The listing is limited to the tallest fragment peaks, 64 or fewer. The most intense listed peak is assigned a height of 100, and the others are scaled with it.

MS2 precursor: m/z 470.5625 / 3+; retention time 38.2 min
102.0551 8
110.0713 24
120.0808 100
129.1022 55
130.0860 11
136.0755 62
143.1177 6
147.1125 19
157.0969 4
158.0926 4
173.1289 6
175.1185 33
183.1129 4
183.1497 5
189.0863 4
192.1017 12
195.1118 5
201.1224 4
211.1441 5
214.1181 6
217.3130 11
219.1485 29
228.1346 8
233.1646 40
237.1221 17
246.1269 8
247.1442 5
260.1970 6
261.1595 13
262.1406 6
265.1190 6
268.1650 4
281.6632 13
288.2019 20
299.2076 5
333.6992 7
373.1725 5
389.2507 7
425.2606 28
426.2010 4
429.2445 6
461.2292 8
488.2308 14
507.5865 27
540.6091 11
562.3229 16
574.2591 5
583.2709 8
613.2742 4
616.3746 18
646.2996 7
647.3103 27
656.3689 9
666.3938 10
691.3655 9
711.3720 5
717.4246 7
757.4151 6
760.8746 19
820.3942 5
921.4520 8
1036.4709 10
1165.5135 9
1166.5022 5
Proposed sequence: QRVDM[+15.9949]YLPEDK
Estimated confidence: 90%
Error: +0.0 ppm
Bonds covered: 4 of 10
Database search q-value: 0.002
Neutral mass: 1408.666 Da
Residues the ladder does not order: Q1-M5, Y6-L7, P8-E9
Annotated peaks: y1+ +K at 147.1125; y2+ +D at 262.1406; y4+ +PE at 488.2308; b5+ at 646.2996; y1-H2O+ at 129.1022; y1-NH3+ at 130.0860; y3-H2O+ at 373.1725; imm E at 102.0551; imm Y at 136.0755
Likely interfering peptide: IFVGGIKEDTEEHHLR (4+, m/z 470.75): y1+ at 175.1185; b2+ at 261.1595; y2+ at 288.2019; y3+ at 425.2606; y4+ at 562.3229; y5+ at 691.3655; y7+ at 921.4520

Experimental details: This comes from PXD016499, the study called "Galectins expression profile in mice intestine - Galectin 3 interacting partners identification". In terms of species, the sample is from Mus musculus. Sample details: strain: C57BL/6; material: jejunum enterocytes. Protease for the digest: trypsin. Precursors were fragmented using HCD.